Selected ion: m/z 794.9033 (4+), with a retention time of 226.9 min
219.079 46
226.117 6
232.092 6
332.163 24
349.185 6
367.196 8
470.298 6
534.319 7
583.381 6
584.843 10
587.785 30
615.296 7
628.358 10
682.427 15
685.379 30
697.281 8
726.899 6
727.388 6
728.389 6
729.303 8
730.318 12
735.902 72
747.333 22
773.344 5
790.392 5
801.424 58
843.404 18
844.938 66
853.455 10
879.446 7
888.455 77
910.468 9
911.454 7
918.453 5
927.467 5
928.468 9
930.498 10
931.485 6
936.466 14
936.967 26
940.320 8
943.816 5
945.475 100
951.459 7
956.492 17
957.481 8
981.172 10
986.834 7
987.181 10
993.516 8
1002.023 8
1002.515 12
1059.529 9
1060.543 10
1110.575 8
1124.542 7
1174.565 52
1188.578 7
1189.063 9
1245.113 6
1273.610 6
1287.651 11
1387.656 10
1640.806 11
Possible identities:
- AM[+15.9949]IIDKLEEDINSSMTNSTAASRPPVTLR (almost certain)
Modifications: oxidation on M2
Calculated monoisotopic mass: 3175.5853 Da
Precursor mass error: -0.4 ppm
Intensity explained: 70%
Cleavages seen: 18 of 28
Protein's organism: Homo sapiens
Assignments: b_2 (219.079); b_3 (332.163); int(IIDK) (470.298); y_10^2 (534.319); y_11^2 (584.843); b_10^2 (587.785); y_12^2 (628.358); y_6 (682.427); y_13^2 (685.379); y_14-H2O^2 (726.899); y_14-NH3^2 (727.388); y_14^2 (735.902); precursor-H2O^4 (790.392); y_15^2 (801.424); y_16^2 (844.938); y_17-H2O^2 (879.446); y_17^2 (888.455); y_25^3 (911.454); b_8 (930.498); y_18-H2O^2 (936.466); y_18-NH3^2 (936.967); y_18^2 (945.475); y_27^3 (986.834); y_19^2 (1002.023); b_9 (1059.529); b_10 (1174.565); y_22^2 (1188.578); y_23^2 (1245.113); b_11 (1287.651)

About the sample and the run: This one is from Homo sapiens. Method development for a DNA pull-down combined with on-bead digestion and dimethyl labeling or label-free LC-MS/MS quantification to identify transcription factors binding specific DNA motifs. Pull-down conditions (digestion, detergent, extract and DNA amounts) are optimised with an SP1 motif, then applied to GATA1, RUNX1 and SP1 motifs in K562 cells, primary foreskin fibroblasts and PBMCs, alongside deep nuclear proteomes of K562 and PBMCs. Experimental condition: strain: K562; treatment: none (nuclear proteome); extract: nuclear extract, FASP digest; method: label-free, SAX fractionation; fraction: SAX pH 8. Tandem mass spectra were obtained by HCD.